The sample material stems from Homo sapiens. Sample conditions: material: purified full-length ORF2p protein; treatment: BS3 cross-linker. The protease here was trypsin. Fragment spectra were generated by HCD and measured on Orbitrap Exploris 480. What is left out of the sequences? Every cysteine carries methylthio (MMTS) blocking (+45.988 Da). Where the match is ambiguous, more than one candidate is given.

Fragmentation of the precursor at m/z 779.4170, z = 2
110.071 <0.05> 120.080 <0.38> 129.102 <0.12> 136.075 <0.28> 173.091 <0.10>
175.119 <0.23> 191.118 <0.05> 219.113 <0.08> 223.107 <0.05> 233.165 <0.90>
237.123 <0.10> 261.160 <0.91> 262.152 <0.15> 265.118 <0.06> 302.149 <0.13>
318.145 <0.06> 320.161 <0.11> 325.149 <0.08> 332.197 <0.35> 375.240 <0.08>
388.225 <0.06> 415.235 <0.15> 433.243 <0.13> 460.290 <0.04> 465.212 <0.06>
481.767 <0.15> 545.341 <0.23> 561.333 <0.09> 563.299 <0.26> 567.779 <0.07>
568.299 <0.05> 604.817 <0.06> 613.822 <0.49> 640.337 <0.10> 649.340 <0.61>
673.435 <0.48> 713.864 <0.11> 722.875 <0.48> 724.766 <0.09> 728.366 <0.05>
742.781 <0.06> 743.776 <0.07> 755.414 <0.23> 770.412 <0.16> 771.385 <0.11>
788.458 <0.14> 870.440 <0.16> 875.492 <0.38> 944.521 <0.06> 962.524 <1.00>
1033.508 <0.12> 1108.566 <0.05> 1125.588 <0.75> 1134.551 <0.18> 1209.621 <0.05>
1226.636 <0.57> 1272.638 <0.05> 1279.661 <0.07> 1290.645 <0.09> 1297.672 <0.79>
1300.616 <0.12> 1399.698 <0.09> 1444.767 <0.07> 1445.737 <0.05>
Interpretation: IFATYSSDKGLISR - 99%
Modifications: none
Formula: C70H112N18O22
Theoretical neutral mass: 1556.8199 Da
Matched intensity: 82%
Cleavages seen: 11 of 13
Order not shown by the fragments: G10-I12
What each peak is: 175.12: y1, 262.15: y2, 545.34: y5, 673.44: y6, 788.46: y7, 875.49: y8, 962.52: y9, 481.77: y9²⁺, 1125.59: y10, 563.30: y10²⁺, 1226.64: y11, 613.82: y11²⁺, 1297.67: y12, 649.34: y12²⁺, 722.88: y13²⁺, 261.16: b2, 332.20: b3, 433.24: b4, 944.52: y9-H2O, 1108.57: y10-NH3, 604.82: y11-H2O²⁺, 713.86: y13-H2O²⁺, 415.24: b4-H2O, 1279.66: b12-NH3, 640.34: b12-NH3²⁺, 233.17: a2, 770.41: prec-H2O²⁺, 173.09: int. AT, 191.12: int. FA-CO, 219.11: int. FA, 237.12: int. TY-CO, 265.12: int. TY, 302.15: int. FAT-H2O, 320.16: int. FAT, 120.08: imm F, 136.08: imm Y